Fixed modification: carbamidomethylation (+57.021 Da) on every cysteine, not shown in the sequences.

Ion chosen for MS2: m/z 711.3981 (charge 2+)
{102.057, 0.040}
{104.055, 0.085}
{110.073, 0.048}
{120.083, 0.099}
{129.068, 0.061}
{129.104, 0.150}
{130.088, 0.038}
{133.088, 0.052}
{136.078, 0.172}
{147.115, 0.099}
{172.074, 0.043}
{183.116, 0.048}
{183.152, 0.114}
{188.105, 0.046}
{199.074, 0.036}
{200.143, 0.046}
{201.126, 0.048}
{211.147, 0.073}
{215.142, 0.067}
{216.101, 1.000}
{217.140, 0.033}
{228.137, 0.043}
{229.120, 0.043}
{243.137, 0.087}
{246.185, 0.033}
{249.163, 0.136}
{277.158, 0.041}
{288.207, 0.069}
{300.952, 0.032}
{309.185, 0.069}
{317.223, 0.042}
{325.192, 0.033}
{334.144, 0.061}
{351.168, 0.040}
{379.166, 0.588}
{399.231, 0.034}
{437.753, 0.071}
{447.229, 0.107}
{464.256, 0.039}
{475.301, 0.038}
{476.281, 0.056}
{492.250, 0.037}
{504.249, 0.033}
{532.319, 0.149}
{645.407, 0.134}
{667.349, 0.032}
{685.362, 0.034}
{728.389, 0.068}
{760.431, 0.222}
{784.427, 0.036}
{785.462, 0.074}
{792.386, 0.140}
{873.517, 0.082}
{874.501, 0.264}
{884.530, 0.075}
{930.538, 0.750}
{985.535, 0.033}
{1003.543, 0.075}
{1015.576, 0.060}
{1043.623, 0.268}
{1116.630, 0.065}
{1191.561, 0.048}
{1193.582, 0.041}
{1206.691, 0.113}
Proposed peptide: TNYIGIDIGGTAVK (firm, 99%)
Mods: none | Mass error: +17.9 ppm | Cleavages seen: 10 of 13 | Observed mass: 1420.782 Da
Annotation:
147.12 → y1
246.19 → y2
317.22 → y3
532.32 → y6
645.41 → y7
760.43 → y8
873.52 → y9
930.54 → y10
1043.62 → y11
1206.69 → y12
216.10 → b2
379.17 → b3
492.25 → b4
129.10 → y1-H2O
130.09 → y1-NH3
199.07 → b2-NH3
188.11 → a2
351.17 → a3
464.26 → a4
201.13 → int(ID-CO)
228.14 → int(IGG)
229.12 → int(ID)
249.16 → int(YI-CO)
277.16 → int(YI)
399.23 → int(IGID)
136.08 → imm(Y)

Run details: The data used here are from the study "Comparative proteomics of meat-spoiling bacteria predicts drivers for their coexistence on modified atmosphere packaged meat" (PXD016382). The sample: material: bacterial cells; medium: meat simulation medium; time: exponential growth phase. Proteolysis was carried out with trypsin. The peptide ions were fragmented by HCD; the mass spectrometer was Q Exactive HF-X.